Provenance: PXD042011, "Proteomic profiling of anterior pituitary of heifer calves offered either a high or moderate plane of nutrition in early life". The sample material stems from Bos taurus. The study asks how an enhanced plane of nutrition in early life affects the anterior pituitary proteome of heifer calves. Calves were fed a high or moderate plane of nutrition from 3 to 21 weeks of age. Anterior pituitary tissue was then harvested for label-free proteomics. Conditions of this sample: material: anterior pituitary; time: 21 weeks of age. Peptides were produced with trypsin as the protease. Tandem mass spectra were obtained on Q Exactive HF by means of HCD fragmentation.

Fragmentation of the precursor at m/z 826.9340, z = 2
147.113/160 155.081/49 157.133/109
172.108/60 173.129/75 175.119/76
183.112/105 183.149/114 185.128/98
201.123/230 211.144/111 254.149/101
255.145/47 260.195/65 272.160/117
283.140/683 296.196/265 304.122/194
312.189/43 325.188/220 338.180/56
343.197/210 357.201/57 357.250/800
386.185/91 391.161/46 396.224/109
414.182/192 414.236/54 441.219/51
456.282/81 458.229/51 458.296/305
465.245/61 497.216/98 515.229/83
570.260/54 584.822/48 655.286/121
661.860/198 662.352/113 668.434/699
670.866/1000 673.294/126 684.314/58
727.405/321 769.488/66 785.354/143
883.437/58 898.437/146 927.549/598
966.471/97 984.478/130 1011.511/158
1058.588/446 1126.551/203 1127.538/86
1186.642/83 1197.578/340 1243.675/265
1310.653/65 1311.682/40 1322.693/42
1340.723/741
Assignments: 1197.578 [y10+] | 325.188 [b4-H2O+] | 343.197 [b4+] | 1126.551 [y9+] | 1011.511 [y8+] | 898.437 [y7+] | 785.354 [y6+] | 272.160 [b3+] | 157.133 [a2+] | 254.149 [b3-H2O+] | 185.128 [b2+] | 456.282 [b5+] | 175.119 [y1+] | 1310.653 [y11+] | 684.314 [y5+] | 570.260 [y4+] | 441.219 [y3+]
ID: ALSAIADLLTNEHER
Estimated confidence: secure
Theoretical neutral mass: 1651.8529 Da; Precursor error: +0.3 ppm; Explained intensity: 19%; Cleavages seen: 12 of 14; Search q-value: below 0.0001; Taxon: Bos taurus; Residues the ladder does not order: A1-L2, H13-E14
Further peaks fit a co-eluting peptide: ISLPGQMTGTPITPLK (2+), giving 147.113 [y1+] | 201.123 [b2+] | 260.195 [y2+] | 357.250 [y3+] | 458.296 [y4+] | 668.434 [y6+] | 927.549 [y9+] | 1058.588 [y10+] | 1186.642 [y11+] | 1243.675 [y12+] | 1340.723 [y13+]